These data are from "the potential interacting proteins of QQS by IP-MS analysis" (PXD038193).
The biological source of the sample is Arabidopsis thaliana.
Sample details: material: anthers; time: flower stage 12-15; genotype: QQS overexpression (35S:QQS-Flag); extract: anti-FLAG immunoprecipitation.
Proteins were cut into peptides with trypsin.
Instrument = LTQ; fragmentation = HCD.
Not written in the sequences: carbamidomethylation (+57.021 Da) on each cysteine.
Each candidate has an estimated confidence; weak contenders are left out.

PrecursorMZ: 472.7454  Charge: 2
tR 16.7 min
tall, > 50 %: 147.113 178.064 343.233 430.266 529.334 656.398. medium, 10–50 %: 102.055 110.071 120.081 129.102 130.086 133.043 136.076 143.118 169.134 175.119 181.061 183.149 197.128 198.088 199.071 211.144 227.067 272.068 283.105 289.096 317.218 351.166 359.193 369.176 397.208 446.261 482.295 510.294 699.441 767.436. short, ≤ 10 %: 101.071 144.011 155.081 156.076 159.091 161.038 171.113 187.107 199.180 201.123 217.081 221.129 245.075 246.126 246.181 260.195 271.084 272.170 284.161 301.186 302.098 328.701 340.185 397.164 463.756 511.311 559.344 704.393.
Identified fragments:
ion	m/z
y1	147.113
y2	260.195
y3	317.218
y4	446.261
y5	559.344
y6	656.398
y6^2	328.701
b2	289.096
y1-H2O	129.102
y1-NH3	130.086
y7-NH3	767.436
b2-H2O	271.084
b2-NH3	272.068
a1	133.043
internal PLE	340.185
internal PLEG	397.208
internal PLEGI	510.294
immonium Q	101.071
immonium E	102.055
Likeliest peptide: CQPLEGIK
Confidence: 99%
Close rivals: n/a
PTMs: only the fixed ones; Precursor mass error: -3.7 ppm; Bond coverage: 6 of 7; Measured neutral mass: 943.476 Da; Peptide ends: one end was not made by the enzyme; Order not shown by the fragments: C1-Q2